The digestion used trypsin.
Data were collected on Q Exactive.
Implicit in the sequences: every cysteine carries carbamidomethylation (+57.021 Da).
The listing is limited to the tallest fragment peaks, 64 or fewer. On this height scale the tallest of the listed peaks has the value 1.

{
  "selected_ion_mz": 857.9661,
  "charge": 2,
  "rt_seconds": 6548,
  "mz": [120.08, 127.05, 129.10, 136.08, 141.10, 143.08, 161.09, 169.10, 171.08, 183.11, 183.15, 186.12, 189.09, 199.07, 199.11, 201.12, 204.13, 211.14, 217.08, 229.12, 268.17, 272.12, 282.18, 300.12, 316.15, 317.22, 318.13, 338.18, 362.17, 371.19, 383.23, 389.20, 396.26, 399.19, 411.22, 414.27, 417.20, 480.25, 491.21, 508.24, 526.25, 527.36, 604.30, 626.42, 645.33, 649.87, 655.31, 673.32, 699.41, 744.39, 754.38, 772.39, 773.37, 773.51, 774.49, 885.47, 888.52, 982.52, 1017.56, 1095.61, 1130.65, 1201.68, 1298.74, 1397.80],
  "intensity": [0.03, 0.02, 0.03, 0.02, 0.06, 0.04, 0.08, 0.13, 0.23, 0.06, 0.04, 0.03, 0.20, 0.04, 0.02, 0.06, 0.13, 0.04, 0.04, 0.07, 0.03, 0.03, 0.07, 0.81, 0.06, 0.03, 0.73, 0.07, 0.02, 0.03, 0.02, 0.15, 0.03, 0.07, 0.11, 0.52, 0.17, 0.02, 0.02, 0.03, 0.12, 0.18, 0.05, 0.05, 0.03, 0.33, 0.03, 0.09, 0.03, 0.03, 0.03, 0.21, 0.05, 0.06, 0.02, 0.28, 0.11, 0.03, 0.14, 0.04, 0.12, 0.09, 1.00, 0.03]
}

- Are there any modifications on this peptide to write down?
  No, there is none to report.

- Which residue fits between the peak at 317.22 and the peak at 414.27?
  Gap of 97.05 observed, consistent with residue mass 97.05 for proline (P).

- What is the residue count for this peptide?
  16 amino acid residues.

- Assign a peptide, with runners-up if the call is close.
  TSEVPALEDFVLPIGK
How sure: 99%

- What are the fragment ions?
  imm F 120.08; y1-H2O 129.10; PA-CO internal 141.10; a2 161.09; PA internal 169.10; b2-H2O 171.08; LP-CO internal 183.15; y2-H2O 186.12; b2 189.09; SE-H2O internal 199.07; EV-CO internal 201.12; y2 204.13; LP internal 211.14; SE internal 217.08; EV internal 229.12; VPA internal 268.17; PAL internal 282.18; b3-H2O 300.12; SEV internal 316.15; y3 317.22; b3 318.13; DFV internal 362.17; a4 389.20; y4-H2O 396.26; b4-H2O 399.19; PALE internal 411.22; y4 414.27; b4 417.20; EDFV internal 491.21; PALED internal 526.25; y5 527.36; y6 626.42; y12++ 649.87; PALEDF internal 673.32; y13++ 699.41; y8 888.52; y9 1017.56; y10 1130.65; y11 1201.68; y12 1298.74; y13 1397.80

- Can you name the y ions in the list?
  y2, y3, y4, y5, y6, y8, y9, y10, y11, y12 and y13.

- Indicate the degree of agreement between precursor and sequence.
  Expected m/z 857.9667; deviation -0.7 ppm.

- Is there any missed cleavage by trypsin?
  No missed cleavages.

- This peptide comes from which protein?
  Pyruvate dehydrogenase E1 component subunit beta (pdhB, A0A9W6GUT9, Methylocystis echinoides), residues 327 to 342 (shared; other genes: 2).